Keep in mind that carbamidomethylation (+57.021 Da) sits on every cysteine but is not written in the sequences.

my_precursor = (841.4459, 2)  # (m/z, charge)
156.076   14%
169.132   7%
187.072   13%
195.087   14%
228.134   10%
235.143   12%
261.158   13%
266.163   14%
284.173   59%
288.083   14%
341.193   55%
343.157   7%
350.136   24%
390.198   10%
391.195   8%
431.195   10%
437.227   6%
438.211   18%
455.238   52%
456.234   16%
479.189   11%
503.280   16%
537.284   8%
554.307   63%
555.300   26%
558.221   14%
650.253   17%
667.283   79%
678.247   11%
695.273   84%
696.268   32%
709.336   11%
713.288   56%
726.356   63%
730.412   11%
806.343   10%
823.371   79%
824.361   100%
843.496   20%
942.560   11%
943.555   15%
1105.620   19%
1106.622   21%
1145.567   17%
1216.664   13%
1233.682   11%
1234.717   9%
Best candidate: EGYVQYVLNLLENK
Certainty: 90%
Next best: none
Mods: none
Elemental formula: C77H120N18O24
Mass error: +2.9 ppm
Cleavages seen: 10 of 13
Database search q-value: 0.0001
Measured neutral mass: 1680.877 Da
Order not shown by the fragments: E1-G2, N9-L10, N13-K14
Peak assignments: b2 187.07, y2 261.16, b3 350.14, y3 390.20, b4-H2O 431.20, y4 503.28, y6 730.41, y7 843.50, y8 942.56, y9 1105.62, y9 isotope 1106.62, y10-NH3 1216.66, y10 1233.68

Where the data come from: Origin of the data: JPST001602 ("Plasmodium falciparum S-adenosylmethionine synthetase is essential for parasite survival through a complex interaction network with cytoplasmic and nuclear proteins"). Sample conditions: organism: Plasmodium falciparum; strain: NF54; extract: streptavidin pull-down of biotinylated proteins; method: nanoLC-MS/MS Orbitrap Exploris 480 DDA positive mode. Enzymatic digestion was performed using trypsin. Ions fragmented via HCD.